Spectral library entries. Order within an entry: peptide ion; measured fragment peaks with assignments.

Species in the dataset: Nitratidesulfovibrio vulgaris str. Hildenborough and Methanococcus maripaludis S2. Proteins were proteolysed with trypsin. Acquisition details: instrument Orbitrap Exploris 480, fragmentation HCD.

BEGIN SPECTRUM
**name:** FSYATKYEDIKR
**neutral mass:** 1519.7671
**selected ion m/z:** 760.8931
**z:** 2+
823.433[999] y6
1052.576[832] y8
951.530[578] y7
643.842[557] y10^2+
129.102[555]
687.358[474] y11^2+
136.076[466] immonium Y
175.119[460] y1
1123.613[429] y9
751.893[400] precursor-H2O^2+
416.299[344] y3
380.162[336] b3-H2O
215.140[327]
880.108[283]
200.140[279]
662.386[262]
660.369[248] y5
880.438[235]
562.310[230] y9^2+
333.178[215]
743.397[199]
398.172[195] b3
235.108[194] b2
147.113[192]
120.081[179] immonium F
207.113[174] a2
1286.679[170] y10
526.791[170] y8^2+
1105.482[144] b9
469.210[141] b4
531.328[138] y4
703.899[134]
874.427[129]
230.150[128] int(TK)
225.124[124]
880.765[119]
383.192[118]
648.323[118]
131.081[116]
717.390[114]
130.087[104]
197.129[99]
448.204[97]
804.394[97]
744.389[97]
376.219[92]
552.246[90] b5-H2O
476.266[85] y7^2+
874.103[78]
879.782[73]
159.077[73]
742.892[70]
806.368[66]
570.260[63] b5
806.858[63]
336.157[60] int(YAT)
243.134[59]
303.218[59] y2
932.800[58]
1206.088[58]
660.574[58]
322.142[56] int(SYA)
1142.021[54]
861.419[54] b7
END SPECTRUM
Reliability: firm

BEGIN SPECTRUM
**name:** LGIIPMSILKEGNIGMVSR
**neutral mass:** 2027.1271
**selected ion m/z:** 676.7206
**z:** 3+
816.436[999] y15^2+
234.124[455]
284.197[445] b3
842.967[394]
1107.114[380]
1013.565[307]
129.102[285]
842.468[278]
120.081[270]
1106.620[256]
899.509[248]
1090.570[238] y10
793.432[229]
962.475[227] y9
833.435[206] y8
792.932[183]
1203.656[167] y11
262.120[154]
702.389[153] y13^2+
775.094[147]
899.013[145]
1107.602[145]
230.114[145]
956.049[136]
549.282[131] y5
872.977[130] y16^2+
1013.070[118]
429.217[112] int(IPMS)
316.133[107] int(PMS)
1063.105[106]
544.627[104]
738.079[101]
119.082[100]
767.910[98] y14^2+
369.287[98]
841.965[95]
679.868[94]
473.285[92]
1106.131[90]
955.550[87]
217.098[87]
679.368[85]
792.435[84]
289.162[82]
958.531[81] y18^2+ M+1
542.299[78] int(PMSIL)
436.242[75]
774.764[75]
736.411[74]
735.907[74]
815.441[73]
175.119[72] y1
807.929[71] y15-NH3^2+
302.134[69]
411.207[69]
615.321[69]
221.129[67]
171.113[64] b2
159.113[62]
709.402[61]
958.023[60] y18^2+
201.104[59]
928.522[59]
562.316[58]
END SPECTRUM
Reliability: firm